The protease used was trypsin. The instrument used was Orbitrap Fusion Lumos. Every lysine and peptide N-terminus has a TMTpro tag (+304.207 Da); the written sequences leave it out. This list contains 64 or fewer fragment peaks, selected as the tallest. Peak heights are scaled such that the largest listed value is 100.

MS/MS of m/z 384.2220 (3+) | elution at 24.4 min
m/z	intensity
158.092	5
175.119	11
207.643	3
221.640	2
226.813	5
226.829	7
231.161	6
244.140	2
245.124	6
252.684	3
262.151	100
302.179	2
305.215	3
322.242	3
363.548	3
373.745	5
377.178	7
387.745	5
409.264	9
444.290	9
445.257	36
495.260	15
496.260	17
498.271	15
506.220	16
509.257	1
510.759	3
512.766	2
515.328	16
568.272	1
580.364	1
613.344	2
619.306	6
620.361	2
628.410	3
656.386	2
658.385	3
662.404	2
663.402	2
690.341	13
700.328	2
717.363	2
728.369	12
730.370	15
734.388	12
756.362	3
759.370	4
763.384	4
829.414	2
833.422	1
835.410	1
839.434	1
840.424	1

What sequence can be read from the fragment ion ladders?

Neutral mass 1149.644 Da (precursor m/z 384.2220, 3+).

y series, C-terminal end first, starting from the mass of water plus a proton (19.018):
y1 175.119: +156.101 = R
y2 262.151: +87.032 = S
y3 377.178: +115.027 = D
y4 506.220: +129.042 = E
y5 619.306: +113.086 = L/I
y6 690.341: +71.035 = A
From: last y ion; to: whole peptide (MH+); difference: 460.31 = R with the terminal +304.21

Calculated mass 1149.643 Da; matched peptide RAIEDSR. The mass differences alone cannot distinguish L from I.

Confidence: very high
Assignments:
  158.092 y1-NH3
  175.119 y1
  231.161 b1 2+
  244.140 y2-H2O
  245.124 y2-NH3
  262.151 y2
  305.215 cleaved tag
  377.178 y3
  387.745 b4 2+
  445.257 b5 2+
  506.220 y4
  515.328 b2-NH3
  619.306 y5
  628.410 b3-NH3
  690.341 y6